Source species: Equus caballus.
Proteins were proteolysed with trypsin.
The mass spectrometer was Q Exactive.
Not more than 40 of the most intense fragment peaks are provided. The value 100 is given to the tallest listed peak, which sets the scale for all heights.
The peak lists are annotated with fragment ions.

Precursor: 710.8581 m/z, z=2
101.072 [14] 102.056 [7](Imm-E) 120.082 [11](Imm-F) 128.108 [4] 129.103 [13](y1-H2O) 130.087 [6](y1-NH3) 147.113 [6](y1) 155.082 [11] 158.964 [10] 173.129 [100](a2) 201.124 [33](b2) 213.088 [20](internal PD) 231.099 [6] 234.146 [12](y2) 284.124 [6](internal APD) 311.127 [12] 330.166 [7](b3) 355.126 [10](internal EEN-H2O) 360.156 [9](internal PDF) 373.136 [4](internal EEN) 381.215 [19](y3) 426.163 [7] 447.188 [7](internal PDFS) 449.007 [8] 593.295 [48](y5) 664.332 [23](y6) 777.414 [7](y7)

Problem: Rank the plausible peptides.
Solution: {"TVEENALAPDFSK": "99%"}

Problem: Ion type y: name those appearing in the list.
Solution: y1, y2, y3, y5, y6 and y7.

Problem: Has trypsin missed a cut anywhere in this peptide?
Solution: None were missed.